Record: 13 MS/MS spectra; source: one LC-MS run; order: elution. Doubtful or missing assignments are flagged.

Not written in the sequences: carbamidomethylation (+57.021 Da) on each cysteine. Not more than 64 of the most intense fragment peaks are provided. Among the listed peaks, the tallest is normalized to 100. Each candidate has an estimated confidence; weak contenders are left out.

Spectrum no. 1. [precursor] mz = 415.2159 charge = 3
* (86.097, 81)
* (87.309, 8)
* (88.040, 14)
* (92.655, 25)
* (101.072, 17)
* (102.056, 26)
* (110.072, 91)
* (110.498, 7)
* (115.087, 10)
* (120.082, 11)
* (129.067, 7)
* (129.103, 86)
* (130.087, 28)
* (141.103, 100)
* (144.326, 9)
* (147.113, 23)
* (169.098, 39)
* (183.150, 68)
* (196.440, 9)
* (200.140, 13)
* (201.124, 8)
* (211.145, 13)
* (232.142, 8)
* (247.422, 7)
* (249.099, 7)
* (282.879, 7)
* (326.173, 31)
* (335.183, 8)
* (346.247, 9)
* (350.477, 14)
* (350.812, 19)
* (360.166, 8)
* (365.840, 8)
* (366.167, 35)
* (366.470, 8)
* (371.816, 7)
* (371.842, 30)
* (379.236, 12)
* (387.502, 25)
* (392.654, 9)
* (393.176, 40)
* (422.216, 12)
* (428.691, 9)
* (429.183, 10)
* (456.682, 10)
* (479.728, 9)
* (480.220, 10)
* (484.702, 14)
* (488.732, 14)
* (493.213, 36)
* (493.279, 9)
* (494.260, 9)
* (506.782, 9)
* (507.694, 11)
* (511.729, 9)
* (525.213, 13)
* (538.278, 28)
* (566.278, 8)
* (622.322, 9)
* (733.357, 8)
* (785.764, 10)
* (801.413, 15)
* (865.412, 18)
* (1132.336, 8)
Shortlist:
1. PAPIDQEM(ox)AKK - 99%
Calculated monoisotopic mass: 1242.6278 Da | Organism: Sparus aurata
Fragment annotation:
y1: 147.113
y3: 346.247
y4: 493.279
y7: 865.412
y9++: 538.278
b2: 169.098
b4: 379.236
b5: 494.260
b6: 622.322
y1-H2O: 129.103
y1-NH3: 130.087
y7-CH4SO: 801.413
b7-H2O: 733.357
a2: 141.103
internal PID: 326.173
immonium L/I: 86.097
immonium D: 88.040
immonium Q: 101.072
immonium E: 102.056

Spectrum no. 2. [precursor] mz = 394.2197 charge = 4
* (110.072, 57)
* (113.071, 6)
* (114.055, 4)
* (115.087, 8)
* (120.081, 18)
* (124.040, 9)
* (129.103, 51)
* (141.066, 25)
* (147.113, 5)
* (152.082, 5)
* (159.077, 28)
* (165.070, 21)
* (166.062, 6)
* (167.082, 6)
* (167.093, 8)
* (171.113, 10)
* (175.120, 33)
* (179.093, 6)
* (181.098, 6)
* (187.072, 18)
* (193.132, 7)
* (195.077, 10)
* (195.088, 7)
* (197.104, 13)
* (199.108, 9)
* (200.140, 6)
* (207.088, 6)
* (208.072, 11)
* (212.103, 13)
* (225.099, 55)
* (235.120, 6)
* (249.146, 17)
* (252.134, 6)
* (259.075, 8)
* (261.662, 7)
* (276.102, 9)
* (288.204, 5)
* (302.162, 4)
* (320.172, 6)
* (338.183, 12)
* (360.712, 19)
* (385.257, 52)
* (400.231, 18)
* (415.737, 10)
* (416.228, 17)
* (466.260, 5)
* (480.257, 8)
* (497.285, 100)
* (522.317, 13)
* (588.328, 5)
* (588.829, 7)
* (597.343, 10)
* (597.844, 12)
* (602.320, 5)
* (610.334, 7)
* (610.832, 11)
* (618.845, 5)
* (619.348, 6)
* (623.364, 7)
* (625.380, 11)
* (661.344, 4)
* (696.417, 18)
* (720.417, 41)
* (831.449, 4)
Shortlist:
1. LSHPTAN(deam)RAKPPQR - 55%
2. LSHPTANR(cit)AKPPQR - 30%
The fragments leave the site open.
Organism: Sparus aurata
Fragment annotation, assuming the first:
y1: 175.120
y3: 400.231
y4: 497.285
y4++: 249.146
y5: 625.380
y6: 696.417
y11++: 618.845
b3: 338.183
y4-NH3: 480.257
y11-NH3++: 610.334
b3-H2O: 320.172
immonium H: 110.072
y11++ 13C: 619.348

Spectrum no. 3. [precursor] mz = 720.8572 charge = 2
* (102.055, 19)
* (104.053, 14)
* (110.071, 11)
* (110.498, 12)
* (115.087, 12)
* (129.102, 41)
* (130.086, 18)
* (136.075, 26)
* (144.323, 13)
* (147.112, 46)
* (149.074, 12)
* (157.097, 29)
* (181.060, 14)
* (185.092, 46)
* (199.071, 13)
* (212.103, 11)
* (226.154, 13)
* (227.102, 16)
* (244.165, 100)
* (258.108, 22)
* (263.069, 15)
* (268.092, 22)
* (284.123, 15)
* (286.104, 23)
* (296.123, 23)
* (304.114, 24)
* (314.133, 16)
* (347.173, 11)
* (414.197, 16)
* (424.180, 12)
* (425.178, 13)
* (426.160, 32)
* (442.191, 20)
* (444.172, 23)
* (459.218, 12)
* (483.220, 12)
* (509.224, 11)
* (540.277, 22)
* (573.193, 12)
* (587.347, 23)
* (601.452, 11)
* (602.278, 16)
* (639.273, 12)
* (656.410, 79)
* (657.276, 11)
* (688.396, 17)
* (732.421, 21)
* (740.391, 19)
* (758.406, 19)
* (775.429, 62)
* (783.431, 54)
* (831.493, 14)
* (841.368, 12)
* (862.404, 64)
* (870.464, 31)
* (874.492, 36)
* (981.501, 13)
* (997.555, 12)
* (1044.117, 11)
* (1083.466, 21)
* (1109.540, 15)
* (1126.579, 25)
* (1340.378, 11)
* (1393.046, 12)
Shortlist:
1. SPEGAQSPSQNIPK at M+1 - 90%
Calculated monoisotopic mass: 1438.7052 Da | Organism: Sparus aurata
Fragment annotation:
y1: 147.112
y2: 244.165
y7: 783.431
y8: 870.464
y11: 1126.579
b2: 185.092
b3: 314.133
b5: 442.191
b7: 657.276
b9: 841.368
b11: 1083.466
y1-H2O: 129.102
y1-NH3: 130.086
y2-H2O: 226.154
y9-NH3: 981.501
b3-H2O: 296.123
b5-H2O: 424.180
b7-H2O: 639.273
a2: 157.097
a5: 414.197
internal EGA: 258.108
internal PEG: 284.123
internal PEGAQ: 483.220
internal PSQNI: 540.277
immonium E: 102.055

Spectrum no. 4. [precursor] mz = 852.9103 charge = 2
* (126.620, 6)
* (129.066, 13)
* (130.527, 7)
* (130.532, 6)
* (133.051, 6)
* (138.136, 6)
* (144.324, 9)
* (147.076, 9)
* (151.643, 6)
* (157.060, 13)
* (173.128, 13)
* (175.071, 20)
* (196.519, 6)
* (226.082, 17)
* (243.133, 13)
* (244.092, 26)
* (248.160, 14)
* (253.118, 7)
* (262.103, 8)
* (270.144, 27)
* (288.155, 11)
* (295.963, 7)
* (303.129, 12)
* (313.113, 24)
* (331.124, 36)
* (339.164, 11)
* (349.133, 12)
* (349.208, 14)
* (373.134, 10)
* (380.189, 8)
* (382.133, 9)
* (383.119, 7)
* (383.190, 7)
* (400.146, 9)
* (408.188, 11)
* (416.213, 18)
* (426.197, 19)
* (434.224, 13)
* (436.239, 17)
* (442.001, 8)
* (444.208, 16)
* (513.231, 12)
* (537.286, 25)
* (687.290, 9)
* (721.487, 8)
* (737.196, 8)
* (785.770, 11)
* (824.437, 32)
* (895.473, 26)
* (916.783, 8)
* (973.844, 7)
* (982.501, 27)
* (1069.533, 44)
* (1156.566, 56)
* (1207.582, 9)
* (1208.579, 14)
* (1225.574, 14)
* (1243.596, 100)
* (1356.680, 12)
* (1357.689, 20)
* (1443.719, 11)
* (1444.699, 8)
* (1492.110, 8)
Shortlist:
1. SSSSLSSSSASTVTSTTK - 99%
Calculated monoisotopic mass: 1703.8061 Da | Organism: Sparus aurata | Termini: one end was not made by the enzyme
Fragment annotation:
y2: 248.160
y3: 349.208
y4: 436.239
y5: 537.286
y8: 824.437
y9: 895.473
y10: 982.501
y11: 1069.533
y12: 1156.566
y13: 1243.596
y14: 1356.680
y15: 1443.719
b2: 175.071
b3: 262.103
b4: 349.133
b2-H2O: 157.060
b3-H2O: 244.092
b4-H2O: 331.124
b5-H2O: 444.208
a2: 147.076
internal SSL-H2O: 270.144
internal SSL: 288.155
y14 13C: 1357.689

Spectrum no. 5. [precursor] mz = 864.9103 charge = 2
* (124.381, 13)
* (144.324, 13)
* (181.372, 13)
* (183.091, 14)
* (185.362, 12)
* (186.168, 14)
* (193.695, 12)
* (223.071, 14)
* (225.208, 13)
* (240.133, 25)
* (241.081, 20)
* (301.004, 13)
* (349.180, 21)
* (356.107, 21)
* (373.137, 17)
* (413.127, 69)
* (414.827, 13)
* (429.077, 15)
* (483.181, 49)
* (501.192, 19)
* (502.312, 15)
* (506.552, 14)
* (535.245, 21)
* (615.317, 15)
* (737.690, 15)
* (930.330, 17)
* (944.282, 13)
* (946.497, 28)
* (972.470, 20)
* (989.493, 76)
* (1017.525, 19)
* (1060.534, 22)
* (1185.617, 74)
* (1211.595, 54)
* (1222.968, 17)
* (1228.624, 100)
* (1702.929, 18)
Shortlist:
1. QEDGAPAAPISR(cit)ADSSR - 40%
Fragment annotation:
y3: 349.180
y5: 535.245
y9: 989.493
y10: 1060.534
y12: 1228.624
b3: 373.137
b5: 501.192
y9-NH3: 972.470
y12-NH3: 1211.595
b2-NH3: 241.081
b3-NH3: 356.107
b4-NH3: 413.127
b5-H2O: 483.181
internal APA: 240.133

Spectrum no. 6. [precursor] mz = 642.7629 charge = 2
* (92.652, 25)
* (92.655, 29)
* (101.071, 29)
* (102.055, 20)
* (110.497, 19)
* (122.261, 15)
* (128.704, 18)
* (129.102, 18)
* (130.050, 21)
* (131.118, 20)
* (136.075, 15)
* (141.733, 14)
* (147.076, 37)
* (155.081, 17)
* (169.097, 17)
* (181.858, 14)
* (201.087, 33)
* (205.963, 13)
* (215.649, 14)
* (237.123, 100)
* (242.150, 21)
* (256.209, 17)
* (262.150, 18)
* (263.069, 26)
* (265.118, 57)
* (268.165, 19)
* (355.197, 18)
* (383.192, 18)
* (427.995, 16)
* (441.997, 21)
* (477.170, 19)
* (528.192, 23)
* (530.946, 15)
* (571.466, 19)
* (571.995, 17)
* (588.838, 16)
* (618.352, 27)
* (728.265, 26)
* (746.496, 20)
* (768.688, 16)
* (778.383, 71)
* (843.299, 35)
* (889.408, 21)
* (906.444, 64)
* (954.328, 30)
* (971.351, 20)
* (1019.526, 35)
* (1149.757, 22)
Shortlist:
1. EALQDAEEETQ with a sodium ion in place of a proton (+21.982 Da); the site is not settled - 90%
Organism: Sparus aurata
Fragment annotation:
y1: 147.076
y4: 528.192
y6: 728.265
y7: 843.299
y8: 971.351
b2: 201.087
y1-NH3: 130.050
y8-NH3: 954.328
a1: 102.055
immonium Q: 101.071

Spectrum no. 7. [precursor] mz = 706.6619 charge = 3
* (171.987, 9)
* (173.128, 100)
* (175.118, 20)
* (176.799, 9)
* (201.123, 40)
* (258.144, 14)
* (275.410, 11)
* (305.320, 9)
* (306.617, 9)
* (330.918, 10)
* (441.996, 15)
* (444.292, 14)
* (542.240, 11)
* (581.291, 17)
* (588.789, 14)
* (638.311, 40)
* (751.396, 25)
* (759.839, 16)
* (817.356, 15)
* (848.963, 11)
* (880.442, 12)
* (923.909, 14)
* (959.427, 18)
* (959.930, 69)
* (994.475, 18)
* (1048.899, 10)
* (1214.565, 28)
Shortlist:
1. TVANVDVGSTGGDYSNDVVAR + a sodium ion in place of a proton (+21.982 Da) (site open) - 40%
Fragment annotation:
y1: 175.118
y4: 444.292
y15++: 759.839
y16++: 817.356
y18++: 923.909
y19++: 959.427
b2: 201.123
a2: 173.128

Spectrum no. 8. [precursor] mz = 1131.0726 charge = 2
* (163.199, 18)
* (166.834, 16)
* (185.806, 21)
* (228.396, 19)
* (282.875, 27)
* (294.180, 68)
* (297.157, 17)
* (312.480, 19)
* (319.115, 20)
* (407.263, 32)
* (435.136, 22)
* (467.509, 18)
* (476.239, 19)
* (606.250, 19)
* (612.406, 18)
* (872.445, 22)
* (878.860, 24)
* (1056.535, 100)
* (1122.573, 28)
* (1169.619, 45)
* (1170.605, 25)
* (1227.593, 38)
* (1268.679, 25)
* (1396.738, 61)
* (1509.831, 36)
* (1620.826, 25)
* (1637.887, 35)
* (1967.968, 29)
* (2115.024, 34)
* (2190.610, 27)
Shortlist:
1. GYSNTTQIQVLPAGAETTLFK with a sodium ion in place of a proton (+21.982 Da) (unlocalised) - 40%
Fragment annotation:
y2: 294.180
y3: 407.263
y10: 1056.535
y11: 1169.619
y12: 1268.679
y13: 1396.738
y14: 1509.831
y15: 1637.887
b19: 1967.968
b20: 2115.024
b6-H2O: 606.250
p-NH3++: 1122.573
internal PAGA: 297.157

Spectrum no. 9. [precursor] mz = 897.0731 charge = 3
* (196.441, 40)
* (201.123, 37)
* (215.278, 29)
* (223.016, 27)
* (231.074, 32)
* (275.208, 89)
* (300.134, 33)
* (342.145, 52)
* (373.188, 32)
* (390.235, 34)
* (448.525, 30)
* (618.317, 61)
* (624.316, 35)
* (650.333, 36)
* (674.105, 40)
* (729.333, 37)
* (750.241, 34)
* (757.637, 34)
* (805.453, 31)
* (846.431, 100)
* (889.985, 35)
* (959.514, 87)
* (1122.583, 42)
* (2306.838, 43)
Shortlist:
1. NPFQQNMLSMSECYILDNGGN(deam)KK - 65%
2. NPFQQNMLSMSECYILDN(deam)GGNKK - 15%
The fragments leave the site open.
Fragment annotation, assuming the first:
y2: 275.208
y3: 390.235
y6: 618.317
y8: 846.431
y9: 959.514
y10: 1122.583
b6: 729.333
b3-NH3: 342.145
internal LS: 201.123
internal PFQ: 373.188

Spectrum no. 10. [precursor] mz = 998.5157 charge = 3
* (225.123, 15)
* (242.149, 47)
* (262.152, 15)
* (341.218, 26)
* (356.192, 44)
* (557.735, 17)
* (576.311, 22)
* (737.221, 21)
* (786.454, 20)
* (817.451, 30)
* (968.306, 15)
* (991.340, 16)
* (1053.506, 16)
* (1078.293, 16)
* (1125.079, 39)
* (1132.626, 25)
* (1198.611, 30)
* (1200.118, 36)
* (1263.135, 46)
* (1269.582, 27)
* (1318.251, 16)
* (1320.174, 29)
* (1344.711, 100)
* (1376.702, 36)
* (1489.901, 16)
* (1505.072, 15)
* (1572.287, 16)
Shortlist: no peptide assigned

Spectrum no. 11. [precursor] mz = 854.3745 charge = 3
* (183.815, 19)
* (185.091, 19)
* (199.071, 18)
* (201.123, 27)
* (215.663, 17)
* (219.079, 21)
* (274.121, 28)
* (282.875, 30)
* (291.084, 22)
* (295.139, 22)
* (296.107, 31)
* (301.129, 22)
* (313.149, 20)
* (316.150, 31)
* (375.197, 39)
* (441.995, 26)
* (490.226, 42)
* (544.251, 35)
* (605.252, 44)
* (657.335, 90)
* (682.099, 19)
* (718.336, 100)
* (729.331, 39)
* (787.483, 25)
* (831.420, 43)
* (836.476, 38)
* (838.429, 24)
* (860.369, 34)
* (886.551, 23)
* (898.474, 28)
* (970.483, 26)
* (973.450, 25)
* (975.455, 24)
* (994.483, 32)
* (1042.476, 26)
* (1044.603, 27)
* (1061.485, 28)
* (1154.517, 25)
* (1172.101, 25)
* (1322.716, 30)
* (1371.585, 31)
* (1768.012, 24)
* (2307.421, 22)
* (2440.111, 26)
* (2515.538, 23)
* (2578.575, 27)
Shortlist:
1. NPFQQNMLSMSECYILDN(deam)GGNK - 90%
Calculated monoisotopic mass: 2560.1032 Da | Organism: Sparus aurata
Fragment annotation:
y4: 375.197
y5: 490.226
y6: 605.252
y7: 718.336
y8: 831.420
y9: 994.483
y10: 1154.517
b6: 729.331
b7: 860.369
b8: 973.450
b9-H2O: 1042.476

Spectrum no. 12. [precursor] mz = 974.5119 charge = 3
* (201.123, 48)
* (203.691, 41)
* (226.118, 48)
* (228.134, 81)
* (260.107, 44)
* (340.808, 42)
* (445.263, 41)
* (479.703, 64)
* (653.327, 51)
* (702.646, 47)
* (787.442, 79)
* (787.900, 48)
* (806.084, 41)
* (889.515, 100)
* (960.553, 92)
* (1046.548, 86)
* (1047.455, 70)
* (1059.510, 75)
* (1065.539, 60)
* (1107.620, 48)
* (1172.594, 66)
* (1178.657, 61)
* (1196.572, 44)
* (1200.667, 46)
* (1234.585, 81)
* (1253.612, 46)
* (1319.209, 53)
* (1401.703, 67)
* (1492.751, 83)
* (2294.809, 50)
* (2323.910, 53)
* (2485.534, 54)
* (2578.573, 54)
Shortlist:
1. KAGLTLNDMDLVEVNEAFAPQYLAVAK at M+1 - 60%
Fragment annotation:
y8: 889.515
y8++: 445.263
y9: 960.553
y10: 1107.620
y11: 1178.657
b10: 1059.510
b11: 1172.594
y2-NH3: 201.123

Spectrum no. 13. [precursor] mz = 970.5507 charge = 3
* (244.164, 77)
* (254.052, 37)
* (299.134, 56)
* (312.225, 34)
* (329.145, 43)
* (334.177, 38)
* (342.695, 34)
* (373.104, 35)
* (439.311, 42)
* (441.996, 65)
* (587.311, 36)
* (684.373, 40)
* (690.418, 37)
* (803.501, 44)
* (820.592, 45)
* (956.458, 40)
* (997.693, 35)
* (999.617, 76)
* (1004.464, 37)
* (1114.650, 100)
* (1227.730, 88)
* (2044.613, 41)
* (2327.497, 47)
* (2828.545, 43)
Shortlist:
1. N(deam)TTLRLLQAQESVGGILDPVLSVFLPK - 70%
2. NTTLRLLQAQ(deam)ESVGGILDPVLSVFLPK - 5%
3. NTTLRLLQAQESVGGILDPVLSVFLPK at M+1 - 5%
4. NTTLRLLQ(deam)AQESVGGILDPVLSVFLPK - 5%
Either deamidation, or the instrument picked a heavier isotope.
Organism: Sparus aurata
Fragment annotation, assuming the first:
y2: 244.164
y6: 690.418
y7: 803.501
y9: 999.617
y10: 1114.650
y11: 1227.730
b5: 587.311
internal AQE: 329.145
internal SVF: 334.177

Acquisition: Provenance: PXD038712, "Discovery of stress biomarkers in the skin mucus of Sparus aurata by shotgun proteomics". The sample derives from Sparus aurata. The sample: material: skin mucus; treatment: hypoxia. The proteins had been digested by trypsin. Measured on Q Exactive.